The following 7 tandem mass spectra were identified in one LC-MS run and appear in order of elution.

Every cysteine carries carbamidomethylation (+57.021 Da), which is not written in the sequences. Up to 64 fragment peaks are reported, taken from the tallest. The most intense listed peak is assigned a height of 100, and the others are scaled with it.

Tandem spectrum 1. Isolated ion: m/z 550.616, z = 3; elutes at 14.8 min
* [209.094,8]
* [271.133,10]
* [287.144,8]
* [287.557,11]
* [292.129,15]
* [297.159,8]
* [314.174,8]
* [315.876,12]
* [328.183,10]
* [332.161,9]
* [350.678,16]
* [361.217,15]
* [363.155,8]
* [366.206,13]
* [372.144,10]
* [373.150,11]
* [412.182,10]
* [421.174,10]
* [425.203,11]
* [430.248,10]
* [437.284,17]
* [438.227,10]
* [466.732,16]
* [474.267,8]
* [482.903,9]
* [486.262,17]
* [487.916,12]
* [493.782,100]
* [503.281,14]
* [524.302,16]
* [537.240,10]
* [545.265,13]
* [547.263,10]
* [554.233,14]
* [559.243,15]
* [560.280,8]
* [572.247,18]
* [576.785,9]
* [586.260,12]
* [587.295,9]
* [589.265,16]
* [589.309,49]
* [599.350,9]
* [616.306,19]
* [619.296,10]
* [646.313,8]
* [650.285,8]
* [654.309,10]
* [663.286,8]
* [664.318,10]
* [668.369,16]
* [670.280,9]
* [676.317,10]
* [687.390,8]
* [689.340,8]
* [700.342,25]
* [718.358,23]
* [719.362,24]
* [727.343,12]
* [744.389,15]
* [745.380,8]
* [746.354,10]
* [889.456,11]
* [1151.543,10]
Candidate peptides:
1. GLKYQEGGVESAFHK (good, 90%)
Backbone bonds with an ion: 4 of 14; Observed mass: 1648.826 Da
Fragment assignments: y5 at 589.309 | y6 at 718.358 | y12++ at 676.317 | b6 at 719.362 | y6-H2O at 700.342 | y6-H2O++ at 350.678

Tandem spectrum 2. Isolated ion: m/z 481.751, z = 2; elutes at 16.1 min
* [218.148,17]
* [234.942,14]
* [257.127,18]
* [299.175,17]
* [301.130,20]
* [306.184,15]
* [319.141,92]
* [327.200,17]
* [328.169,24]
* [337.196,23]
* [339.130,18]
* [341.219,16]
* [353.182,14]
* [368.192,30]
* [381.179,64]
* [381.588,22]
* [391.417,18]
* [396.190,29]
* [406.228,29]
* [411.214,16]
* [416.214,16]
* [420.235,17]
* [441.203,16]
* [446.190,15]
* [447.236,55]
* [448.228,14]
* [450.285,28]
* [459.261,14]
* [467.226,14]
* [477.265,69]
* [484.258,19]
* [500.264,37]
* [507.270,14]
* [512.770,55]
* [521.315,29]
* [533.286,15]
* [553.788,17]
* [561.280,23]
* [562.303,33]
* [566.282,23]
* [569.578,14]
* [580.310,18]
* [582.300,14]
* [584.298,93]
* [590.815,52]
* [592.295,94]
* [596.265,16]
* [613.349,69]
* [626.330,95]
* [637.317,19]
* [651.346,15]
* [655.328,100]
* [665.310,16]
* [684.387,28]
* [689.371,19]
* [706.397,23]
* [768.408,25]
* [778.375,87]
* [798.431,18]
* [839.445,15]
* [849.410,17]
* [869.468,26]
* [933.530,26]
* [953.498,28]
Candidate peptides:
1. LAWDATSAK (firm, 99%)
Backbone bonds with an ion: 6 of 8; Observed mass: 961.487 Da
Fragment assignments: y2 at 218.148 | y4 at 406.228 | y5 at 477.265 | y6 at 592.295 | y7 at 778.375 | y8 at 849.410 | y5-H2O at 459.261 | y7-NH3++ at 381.179

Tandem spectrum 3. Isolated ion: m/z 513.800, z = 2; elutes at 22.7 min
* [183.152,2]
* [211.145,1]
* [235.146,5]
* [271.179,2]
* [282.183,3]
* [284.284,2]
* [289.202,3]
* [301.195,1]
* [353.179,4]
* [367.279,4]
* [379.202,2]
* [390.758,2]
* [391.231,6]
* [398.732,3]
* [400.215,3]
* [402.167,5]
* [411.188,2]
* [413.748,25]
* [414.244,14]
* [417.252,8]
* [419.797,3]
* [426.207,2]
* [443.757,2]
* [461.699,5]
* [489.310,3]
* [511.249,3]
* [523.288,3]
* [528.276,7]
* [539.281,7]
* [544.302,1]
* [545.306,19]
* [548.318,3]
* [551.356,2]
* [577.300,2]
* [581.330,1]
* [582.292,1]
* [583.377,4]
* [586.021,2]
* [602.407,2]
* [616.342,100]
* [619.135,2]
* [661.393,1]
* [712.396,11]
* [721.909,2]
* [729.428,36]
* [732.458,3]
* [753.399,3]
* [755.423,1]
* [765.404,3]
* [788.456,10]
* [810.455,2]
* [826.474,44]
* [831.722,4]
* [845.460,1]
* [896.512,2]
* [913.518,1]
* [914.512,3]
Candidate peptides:
1. LSPLAQELR (firm, 99%)
Backbone bonds with an ion: 6 of 8; Observed mass: 1025.585 Da
Fragment assignments: y3 at 417.252 | y4 at 545.306 | y5 at 616.342 | y6 at 729.428 | y7 at 826.474 | y7++ at 413.748 | y8 at 913.518 | y2-NH3 at 271.179 | y3-NH3 at 400.215 | y4-NH3 at 528.276 | y6-NH3 at 712.396 | internal PL at 211.145 | internal PLA at 282.183 | internal PLAQE at 539.281

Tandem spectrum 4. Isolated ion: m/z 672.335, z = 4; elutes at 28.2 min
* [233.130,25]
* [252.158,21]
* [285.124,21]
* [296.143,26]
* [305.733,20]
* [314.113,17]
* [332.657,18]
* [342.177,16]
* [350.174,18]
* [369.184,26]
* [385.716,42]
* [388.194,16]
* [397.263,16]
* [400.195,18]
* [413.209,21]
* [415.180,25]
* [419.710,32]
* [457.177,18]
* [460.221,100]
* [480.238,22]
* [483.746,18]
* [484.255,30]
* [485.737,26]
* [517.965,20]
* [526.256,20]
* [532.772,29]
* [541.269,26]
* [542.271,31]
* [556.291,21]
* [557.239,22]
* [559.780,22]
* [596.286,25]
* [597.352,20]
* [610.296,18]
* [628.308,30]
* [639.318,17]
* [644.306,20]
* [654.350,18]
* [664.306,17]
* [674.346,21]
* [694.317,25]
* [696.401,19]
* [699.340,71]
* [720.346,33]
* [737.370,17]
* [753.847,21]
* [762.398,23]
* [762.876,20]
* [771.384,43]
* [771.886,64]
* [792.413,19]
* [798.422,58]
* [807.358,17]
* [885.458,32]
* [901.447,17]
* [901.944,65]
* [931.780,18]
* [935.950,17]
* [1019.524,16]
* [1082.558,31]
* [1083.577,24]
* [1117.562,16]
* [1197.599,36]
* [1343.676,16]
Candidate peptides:
1. GSKGGPGSAVSPYPTFNPSSDVEALHK (good, 90%)
Backbone bonds with an ion: 11 of 26; Observed mass: 2685.311 Da
Fragment assignments: y3 at 397.263 | y6 at 696.401 | y10 at 1082.558 | y14++ at 771.384 | y16++ at 901.447 | b6 at 484.255 | b7 at 541.269 | b8 at 628.308 | b9 at 699.340 | b9++ at 350.174 | b10 at 798.422 | b11 at 885.458 | b15 at 1343.676 | y10-H2O++ at 532.772 | y14-H2O++ at 762.398 | y14-NH3++ at 762.876 | y17-H2O++ at 935.950 | b5-H2O at 369.184 | b8-H2O at 610.296 | b16-NH3++ at 737.370 | internal PTFN at 460.221 | internal PTFNPS at 644.306 | y14++ M+1 at 771.886

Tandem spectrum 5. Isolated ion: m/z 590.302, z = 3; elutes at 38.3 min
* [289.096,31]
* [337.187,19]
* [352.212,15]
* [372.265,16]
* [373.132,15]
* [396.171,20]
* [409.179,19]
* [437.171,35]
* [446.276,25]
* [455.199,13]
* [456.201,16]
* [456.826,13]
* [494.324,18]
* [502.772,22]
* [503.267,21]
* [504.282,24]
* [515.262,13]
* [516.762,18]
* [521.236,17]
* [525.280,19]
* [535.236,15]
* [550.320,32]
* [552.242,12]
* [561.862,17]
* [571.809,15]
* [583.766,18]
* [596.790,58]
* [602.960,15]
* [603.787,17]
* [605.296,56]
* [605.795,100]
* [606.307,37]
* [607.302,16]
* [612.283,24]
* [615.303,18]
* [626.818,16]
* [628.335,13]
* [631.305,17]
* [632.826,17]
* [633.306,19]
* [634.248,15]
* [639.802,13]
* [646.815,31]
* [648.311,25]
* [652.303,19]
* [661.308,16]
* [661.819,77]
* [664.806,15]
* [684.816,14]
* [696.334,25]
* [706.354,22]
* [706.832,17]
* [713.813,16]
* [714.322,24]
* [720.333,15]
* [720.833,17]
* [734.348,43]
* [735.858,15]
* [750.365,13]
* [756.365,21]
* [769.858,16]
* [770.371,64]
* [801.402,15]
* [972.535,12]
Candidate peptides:
1. CRDKLPYVCQFAIV (good, 90%)
Backbone bonds with an ion: 4 of 13; Observed mass: 1767.884 Da
Fragment assignments: b8++ at 516.762 | b9++ at 596.790 | b11++ at 734.348 | b12++ at 769.858 | y6-NH3 at 720.333 | b10-NH3++ at 652.303

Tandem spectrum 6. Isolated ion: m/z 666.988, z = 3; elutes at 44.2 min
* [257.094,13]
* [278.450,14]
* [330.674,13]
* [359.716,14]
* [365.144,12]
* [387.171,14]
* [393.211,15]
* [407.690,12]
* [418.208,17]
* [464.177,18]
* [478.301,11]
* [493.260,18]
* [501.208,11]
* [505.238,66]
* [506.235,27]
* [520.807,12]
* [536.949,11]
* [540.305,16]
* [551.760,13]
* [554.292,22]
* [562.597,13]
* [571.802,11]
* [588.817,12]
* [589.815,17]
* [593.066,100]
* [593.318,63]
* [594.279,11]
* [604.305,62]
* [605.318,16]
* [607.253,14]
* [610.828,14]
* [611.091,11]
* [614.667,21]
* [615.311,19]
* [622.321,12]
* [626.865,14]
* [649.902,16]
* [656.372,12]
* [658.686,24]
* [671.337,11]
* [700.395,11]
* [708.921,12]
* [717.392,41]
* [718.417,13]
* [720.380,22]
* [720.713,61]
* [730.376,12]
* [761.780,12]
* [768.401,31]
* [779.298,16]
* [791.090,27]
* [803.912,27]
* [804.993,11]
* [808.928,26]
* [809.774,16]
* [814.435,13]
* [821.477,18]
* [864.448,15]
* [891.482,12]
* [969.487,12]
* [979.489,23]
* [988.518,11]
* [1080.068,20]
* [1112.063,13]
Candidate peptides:
1. DGGYAWEIKDFLVSQDR (firm, 99%)
Backbone bonds with an ion: 10 of 16; Observed mass: 1997.942 Da
Fragment assignments: y3 at 418.208 | y4 at 505.238 | y5 at 604.305 | y6 at 717.392 | y7 at 864.448 | y8 at 979.489 | y9++ at 554.292 | y10++ at 610.828 | y12++ at 768.401 | y13++ at 803.912 | b5 at 464.177 | b7 at 779.298

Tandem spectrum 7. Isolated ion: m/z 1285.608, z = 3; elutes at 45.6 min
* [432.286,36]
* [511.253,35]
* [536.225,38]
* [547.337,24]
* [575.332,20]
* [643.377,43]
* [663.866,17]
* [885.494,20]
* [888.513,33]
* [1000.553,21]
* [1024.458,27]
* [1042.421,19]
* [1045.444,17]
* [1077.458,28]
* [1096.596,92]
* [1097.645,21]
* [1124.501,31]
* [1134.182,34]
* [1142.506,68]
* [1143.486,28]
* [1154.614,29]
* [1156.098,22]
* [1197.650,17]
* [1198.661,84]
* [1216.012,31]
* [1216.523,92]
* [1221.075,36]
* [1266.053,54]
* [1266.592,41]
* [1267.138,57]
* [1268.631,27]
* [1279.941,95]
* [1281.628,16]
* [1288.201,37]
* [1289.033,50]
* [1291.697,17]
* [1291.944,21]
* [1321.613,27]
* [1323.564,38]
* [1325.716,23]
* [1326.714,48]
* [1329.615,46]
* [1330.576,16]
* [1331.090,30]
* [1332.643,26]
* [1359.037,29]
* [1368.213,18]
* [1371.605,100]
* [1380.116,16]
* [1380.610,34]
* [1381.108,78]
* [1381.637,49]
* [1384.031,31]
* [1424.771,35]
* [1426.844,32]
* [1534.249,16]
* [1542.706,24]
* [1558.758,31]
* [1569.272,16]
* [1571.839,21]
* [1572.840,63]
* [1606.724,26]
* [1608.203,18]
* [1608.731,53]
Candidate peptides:
1. GSETSHCFTDLSPETDYGVTVFVQTPNLEGPGVSVK (good, 90%)
Backbone bonds with an ion: 11 of 35; Observed mass: 3853.802 Da
Fragment assignments: y4 at 432.286 | y7 at 643.377 | y9 at 885.494 | y11 at 1096.596 | y12 at 1197.650 | y13 at 1325.716 | y14 at 1424.771 | y15 at 1571.839 | y24++ at 1267.138 | y35+++ at 1266.592 | b19++ at 1042.421 | b21++ at 1142.506 | b22++ at 1216.012 | b25++ at 1380.116 | b29++ at 1606.724 | b25-NH3++ at 1371.605 | prec-NH3+++ at 1279.941 | internal PNLEG at 511.253 | b25++ M+1 at 1380.610 | b25++ M+2 at 1381.108

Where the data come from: Organism: Ovis aries. Digestion of the proteins employed trypsin. MS instrument: timsTOF Pro.